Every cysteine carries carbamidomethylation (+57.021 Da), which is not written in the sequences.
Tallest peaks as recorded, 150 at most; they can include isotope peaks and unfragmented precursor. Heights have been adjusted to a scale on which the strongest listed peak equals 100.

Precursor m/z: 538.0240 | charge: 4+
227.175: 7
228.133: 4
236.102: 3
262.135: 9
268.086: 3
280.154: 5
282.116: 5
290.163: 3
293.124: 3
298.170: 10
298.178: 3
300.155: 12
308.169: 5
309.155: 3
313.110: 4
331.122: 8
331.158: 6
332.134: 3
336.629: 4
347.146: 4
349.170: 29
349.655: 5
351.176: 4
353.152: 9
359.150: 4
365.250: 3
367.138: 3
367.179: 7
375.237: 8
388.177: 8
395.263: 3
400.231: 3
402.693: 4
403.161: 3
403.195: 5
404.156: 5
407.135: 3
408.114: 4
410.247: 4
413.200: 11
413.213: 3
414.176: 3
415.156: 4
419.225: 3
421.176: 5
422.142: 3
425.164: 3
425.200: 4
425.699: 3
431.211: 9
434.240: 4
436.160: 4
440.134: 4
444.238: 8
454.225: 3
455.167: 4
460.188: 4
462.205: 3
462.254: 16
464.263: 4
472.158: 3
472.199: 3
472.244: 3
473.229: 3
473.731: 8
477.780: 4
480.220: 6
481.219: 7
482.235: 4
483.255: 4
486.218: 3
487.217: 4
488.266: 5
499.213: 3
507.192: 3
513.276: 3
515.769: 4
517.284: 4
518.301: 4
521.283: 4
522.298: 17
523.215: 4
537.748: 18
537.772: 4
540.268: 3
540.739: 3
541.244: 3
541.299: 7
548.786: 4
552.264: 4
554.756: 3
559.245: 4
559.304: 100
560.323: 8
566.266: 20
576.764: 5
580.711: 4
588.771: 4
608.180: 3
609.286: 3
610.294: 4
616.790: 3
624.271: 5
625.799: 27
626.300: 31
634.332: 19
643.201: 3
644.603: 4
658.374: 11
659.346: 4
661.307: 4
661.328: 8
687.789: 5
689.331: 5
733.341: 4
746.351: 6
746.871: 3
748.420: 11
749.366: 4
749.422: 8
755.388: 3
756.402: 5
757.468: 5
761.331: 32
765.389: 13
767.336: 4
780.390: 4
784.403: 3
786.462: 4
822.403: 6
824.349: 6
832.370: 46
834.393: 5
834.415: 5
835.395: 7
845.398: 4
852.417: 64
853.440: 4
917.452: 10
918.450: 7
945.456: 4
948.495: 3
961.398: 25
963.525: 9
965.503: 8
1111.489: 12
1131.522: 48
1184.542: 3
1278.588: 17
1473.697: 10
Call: VAHGDSGHALEGFVNVPLSDK
Probability correct: 99%
PTMs: none
Error: +3.2 ppm
Matched intensity: 39%
Backbone bonds with an ion: 14 of 20
Source protein: TonB-dependent receptor (CCNA_03227, A0A0H3CB54)
Organism: Caulobacter vibrioides
Ions assigned: y2 (262.14), y5^2 (280.15), b3-H2O (290.16), int(PLS) (298.18), int(LEG) (300.16), b3 (308.17), y3-H2O (331.16), y3 (349.17), int(PLSD) (413.20), y4-H2O (444.24), b5-H2O (462.21), y4 (462.25), b10^2 (473.23), b5 (480.22), y5-H2O (541.30), y5 (559.30), b12^2 (566.27), b7 (624.27), y6 (658.37), y12^2 (659.35), b14^2 (689.33), b15^2 (746.35), y7-NH3 (755.39), b8 (761.33), b9 (832.37), b17-H2O^2 (835.40), a10 (917.45), a10 13C (918.45), b10 (945.46), b12 (1131.52), b13 (1278.59), b15-H2O (1473.70)

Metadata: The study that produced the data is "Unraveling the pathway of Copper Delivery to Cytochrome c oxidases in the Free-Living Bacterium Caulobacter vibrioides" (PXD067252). This one is from Caulobacter vibrioides NA1000. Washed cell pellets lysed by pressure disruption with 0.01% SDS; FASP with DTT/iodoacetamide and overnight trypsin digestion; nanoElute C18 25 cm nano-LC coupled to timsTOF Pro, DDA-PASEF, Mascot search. Recorded for this sample: strain: NA1000; material: whole cells. Enzymatic digestion was performed using trypsin. Data were collected on timsTOF Pro.